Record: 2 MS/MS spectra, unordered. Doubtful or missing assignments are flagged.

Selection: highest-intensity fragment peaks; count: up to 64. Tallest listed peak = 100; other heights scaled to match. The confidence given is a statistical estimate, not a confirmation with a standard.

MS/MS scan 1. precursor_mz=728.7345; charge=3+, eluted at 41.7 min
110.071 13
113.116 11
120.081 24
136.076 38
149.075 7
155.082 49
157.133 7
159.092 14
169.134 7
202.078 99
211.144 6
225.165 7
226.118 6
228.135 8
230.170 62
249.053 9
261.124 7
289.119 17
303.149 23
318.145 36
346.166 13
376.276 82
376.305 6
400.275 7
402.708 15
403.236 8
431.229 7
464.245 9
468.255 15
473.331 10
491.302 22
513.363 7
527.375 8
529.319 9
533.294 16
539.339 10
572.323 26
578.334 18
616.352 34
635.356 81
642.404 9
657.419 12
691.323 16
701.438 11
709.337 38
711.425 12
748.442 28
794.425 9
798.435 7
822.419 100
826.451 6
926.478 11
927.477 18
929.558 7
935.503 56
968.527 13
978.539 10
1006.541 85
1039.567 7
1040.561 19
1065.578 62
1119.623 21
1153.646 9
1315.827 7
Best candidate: [+229.1629]-DNYSLLAIPGYLGSN[+0.9840]K[+229.1629]
Match confidence: 50%
Other candidates: [+229.1629]-DNYSILAIPGYLGSN[+0.9840]K[+229.1629] (confidence 50%)
I/L variants: identical fragment masses.
Precursor neutral mass: 2183.182 Da
Assignments, taking the likeliest candidate: y(1)+ (376.276); y(2)+ (491.302); y(3)+ (578.334); y(4)+ (635.356); y(5)+ (748.442); y(7)+ (968.527); y(8)+ (1065.578); y(8)++ (533.294); b(4)+ (709.337); b(5)+ (822.419); b(6)+ (935.503); b(7)+ (1006.541); b(8)+ (1119.623); y(10)-H2O++ (616.352); b(4)-H2O+ (691.323); a(5)+ (794.425); PG internal (155.082); IP internal (211.144); PGY internal (318.145); IPGY internal (431.229); Y immonium (136.076); cleaved tag (230.170)

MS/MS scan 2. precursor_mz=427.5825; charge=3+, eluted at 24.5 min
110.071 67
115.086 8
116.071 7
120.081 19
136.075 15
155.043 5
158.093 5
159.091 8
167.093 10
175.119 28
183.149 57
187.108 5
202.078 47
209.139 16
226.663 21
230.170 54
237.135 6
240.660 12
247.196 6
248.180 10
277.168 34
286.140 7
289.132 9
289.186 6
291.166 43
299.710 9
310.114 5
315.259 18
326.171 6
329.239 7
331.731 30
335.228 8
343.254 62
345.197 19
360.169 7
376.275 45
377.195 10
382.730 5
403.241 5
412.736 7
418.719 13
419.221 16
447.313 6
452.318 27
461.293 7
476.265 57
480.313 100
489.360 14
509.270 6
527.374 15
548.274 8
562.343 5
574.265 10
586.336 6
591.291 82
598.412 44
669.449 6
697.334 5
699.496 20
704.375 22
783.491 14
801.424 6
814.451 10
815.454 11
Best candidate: [+229.1629]-IHPIN[+0.9840]VAMR
Match confidence: 50%
Other candidates: [+229.1629]-LHPIN[+0.9840]VAMR (confidence 50%)
I/L variants: identical fragment masses.
Precursor neutral mass: 1279.726 Da
Assignments, taking the likeliest candidate: y(1)+ (175.119); y(3)+ (377.195); y(4)+ (476.265); y(5)+ (591.291); y(6)+ (704.375); y(7)+ (801.424); b(1)+ (343.254); b(2)+ (480.313); b(2)++ (240.660); b(3)++ (289.186); b(5)++ (403.241); y(1)-NH3+ (158.093); y(2)-NH3+ (289.132); y(3)-NH3+ (360.169); y(5)-NH3+ (574.265); a(1)+ (315.259); a(2)+ (452.318); N[+0.9840]VA internal (286.140); PIN[+0.9840] internal (326.171); H immonium (110.071); cleaved tag (230.170)

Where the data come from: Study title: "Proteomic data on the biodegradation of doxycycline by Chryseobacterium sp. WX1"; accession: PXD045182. This one is from Chryseobacterium sp. P567. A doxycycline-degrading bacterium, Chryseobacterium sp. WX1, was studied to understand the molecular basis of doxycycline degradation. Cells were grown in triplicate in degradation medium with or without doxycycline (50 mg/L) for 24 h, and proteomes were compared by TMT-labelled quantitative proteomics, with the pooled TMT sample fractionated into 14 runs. Protease used: trypsin. The peptide ions were fragmented by HCD; the mass spectrometer was Orbitrap Exploris 480.